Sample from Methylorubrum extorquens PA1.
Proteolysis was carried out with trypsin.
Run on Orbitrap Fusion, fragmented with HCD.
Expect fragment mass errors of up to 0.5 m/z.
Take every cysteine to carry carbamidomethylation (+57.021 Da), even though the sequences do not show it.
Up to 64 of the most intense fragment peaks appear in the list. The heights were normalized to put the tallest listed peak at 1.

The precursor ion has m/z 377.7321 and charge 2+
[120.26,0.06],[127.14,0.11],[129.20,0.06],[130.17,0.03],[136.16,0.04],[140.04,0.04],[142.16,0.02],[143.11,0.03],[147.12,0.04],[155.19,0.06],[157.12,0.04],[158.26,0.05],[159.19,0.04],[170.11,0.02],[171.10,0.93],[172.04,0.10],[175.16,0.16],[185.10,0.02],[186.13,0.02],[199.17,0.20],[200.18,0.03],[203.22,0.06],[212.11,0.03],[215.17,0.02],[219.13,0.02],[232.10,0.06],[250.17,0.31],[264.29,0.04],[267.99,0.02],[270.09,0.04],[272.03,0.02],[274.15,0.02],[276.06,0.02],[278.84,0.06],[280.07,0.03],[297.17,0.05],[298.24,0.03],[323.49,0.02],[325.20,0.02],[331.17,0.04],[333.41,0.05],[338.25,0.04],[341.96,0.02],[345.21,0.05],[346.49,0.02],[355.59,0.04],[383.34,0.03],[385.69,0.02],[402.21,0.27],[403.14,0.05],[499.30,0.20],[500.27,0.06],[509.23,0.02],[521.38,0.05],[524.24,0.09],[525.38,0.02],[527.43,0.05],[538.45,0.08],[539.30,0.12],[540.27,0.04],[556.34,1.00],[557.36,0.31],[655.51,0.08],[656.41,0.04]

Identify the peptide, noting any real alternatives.
VVGPGLGR (prob. 99%)

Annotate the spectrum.
y6 = 556.34 | a2 = 171.10 | y5^2 = 250.17 | y6 iso1 = 557.36 | y4 = 402.21 | y5 = 499.30 | b2 = 199.17 | y1 = 175.16 | y6-NH3 = 539.30 | y5 iso1 = 500.27 | y2 = 232.10 | y3 = 345.21 | y4 iso1 = 403.14 | y6-NH3 iso1 = 540.27 | y1-H2O = 157.12 | y2-NH3 = 215.17

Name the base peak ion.
Ion y6 is the peak at m/z 556.34: the last 6 residues (GPGLGR), charge 1+.

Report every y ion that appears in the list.
y1, y2, y3, y4, y5 and y6.

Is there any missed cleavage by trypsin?
Zero.

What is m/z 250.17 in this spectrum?
That's y5^2 at m/z 250.17, in other words the last 5 residues (PGLGR), charge 2+.